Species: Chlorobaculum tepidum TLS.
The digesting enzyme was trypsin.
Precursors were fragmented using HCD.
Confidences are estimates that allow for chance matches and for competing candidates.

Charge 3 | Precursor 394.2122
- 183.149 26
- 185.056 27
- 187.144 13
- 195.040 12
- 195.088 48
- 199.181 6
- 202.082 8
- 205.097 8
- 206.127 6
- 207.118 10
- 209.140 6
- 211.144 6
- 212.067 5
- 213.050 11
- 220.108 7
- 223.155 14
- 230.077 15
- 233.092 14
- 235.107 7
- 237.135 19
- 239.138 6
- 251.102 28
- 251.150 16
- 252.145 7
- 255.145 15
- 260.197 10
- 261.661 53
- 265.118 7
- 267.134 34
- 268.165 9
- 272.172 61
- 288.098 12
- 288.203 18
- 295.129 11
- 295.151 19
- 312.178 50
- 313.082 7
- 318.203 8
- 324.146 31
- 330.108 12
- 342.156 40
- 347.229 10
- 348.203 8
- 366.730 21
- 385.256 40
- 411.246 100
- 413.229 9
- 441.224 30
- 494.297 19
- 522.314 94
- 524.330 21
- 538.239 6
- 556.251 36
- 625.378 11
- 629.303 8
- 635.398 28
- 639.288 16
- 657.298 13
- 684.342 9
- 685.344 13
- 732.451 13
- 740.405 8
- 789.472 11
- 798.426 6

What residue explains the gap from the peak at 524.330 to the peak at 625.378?
The peaks are 101.048 apart, matching threonine (T) with residue mass 101.048.

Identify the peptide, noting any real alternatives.
HGFVDTIVHR - almost certain, 99%

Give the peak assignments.
y2 312.178
y3 411.246
y3++ 206.127
y4 524.330
y5 625.378
y6 740.405
b2 195.088
b3 342.156
b4 441.224
b5 556.251
b6 657.298
y2-NH3 295.151
b3-H2O 324.146
b5-H2O 538.239
b6-H2O 639.288
a4 413.229
a6 629.303
Probable second peptide in the scan: DNYGPIHIPR (3+, m/z 394.54): b2 230.077, y2 272.172, y3 385.256, y4 522.314, y5 635.398, y6 732.451, y7 789.472